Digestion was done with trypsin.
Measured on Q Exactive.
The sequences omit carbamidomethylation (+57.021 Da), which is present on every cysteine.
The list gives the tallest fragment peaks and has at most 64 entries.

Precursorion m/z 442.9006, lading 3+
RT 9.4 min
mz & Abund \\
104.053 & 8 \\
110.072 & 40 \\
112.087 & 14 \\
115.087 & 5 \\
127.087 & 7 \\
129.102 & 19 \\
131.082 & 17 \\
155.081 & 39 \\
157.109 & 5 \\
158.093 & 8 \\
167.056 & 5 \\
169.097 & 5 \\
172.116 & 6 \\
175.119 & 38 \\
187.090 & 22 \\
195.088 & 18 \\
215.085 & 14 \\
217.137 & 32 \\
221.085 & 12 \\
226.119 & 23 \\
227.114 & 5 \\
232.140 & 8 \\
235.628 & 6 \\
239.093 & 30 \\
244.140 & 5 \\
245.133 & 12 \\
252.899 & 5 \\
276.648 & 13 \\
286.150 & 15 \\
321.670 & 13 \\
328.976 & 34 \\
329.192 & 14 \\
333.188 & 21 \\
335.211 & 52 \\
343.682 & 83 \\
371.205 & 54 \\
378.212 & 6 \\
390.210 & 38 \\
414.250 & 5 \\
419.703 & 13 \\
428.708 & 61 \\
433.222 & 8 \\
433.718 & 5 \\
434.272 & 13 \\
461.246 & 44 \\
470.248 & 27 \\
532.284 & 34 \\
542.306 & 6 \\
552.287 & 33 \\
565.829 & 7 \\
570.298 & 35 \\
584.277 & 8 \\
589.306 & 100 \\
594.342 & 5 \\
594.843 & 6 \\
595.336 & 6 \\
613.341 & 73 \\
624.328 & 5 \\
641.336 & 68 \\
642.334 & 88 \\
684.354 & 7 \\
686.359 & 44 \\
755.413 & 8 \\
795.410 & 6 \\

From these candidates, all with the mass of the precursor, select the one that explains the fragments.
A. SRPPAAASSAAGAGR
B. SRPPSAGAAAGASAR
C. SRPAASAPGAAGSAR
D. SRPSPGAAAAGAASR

Answer: C (SRPAASAPGAAGSAR). Matched b and y ions per candidate: 4 for A, 6 for B, 12 for C and 6 for D.

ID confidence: 99%
Ion assignments: imm R-NH3 = 112.09, PG-CO internal = 127.09, PG internal = 155.08, y1-H2O = 157.11, y1-NH3 = 158.09, PA internal = 169.10, y1 = 175.12, APG internal = 226.12, b2-NH3 = 227.11, b2 = 244.14, b6-H2O++ = 276.65, y7-H2O++ = 286.15, y3 = 333.19, y8++ = 343.68, y4 = 390.21, y5 = 461.25, y6 = 532.28, a6 = 542.31, b6-H2O = 552.29, b6 = 570.30, y7 = 589.31, a7 = 613.34, b7 = 641.34, y8 = 686.36, b9 = 795.41